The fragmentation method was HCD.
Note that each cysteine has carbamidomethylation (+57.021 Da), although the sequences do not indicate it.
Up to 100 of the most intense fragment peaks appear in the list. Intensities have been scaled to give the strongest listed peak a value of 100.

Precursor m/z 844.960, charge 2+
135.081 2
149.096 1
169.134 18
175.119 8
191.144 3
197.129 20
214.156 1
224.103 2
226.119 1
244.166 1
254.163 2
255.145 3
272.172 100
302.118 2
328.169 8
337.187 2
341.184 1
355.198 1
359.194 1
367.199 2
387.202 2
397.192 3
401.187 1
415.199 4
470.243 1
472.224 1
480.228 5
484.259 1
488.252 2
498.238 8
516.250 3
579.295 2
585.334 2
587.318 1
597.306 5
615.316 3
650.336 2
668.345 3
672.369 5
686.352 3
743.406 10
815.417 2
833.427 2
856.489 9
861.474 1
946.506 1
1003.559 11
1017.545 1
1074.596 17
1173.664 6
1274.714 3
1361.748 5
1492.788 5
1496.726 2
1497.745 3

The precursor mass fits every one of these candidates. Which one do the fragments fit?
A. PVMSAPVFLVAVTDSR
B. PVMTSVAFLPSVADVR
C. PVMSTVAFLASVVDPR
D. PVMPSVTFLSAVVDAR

C, PVMSTVAFLASVVDPR.

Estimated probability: 99%
What each peak is: 169.134 = a2+, 175.119 = y1+, 197.129 = b2+, 254.163 = y2-H2O+, 255.145 = y2-NH3+, 272.172 = y2+, 328.169 = b3+, 359.194 = internal STVA, 387.202 = y3+, 397.192 = b4-H2O+, 415.199 = b4+, 488.252 = a5+, 498.238 = b5-H2O+, 516.250 = b5+, 585.334 = y5+, 597.306 = b6-H2O+, 615.316 = b6+, 668.345 = b7-H2O+, 672.369 = y6+, 686.352 = b7+, 743.406 = y7+, 815.417 = b8-H2O+, 833.427 = b8+, 856.489 = y8+, 946.506 = b9+, 1003.559 = y9+, 1017.545 = b10+, 1074.596 = y10+, 1173.664 = y11+, 1274.714 = y12+, 1361.748 = y13+, 1492.788 = y14+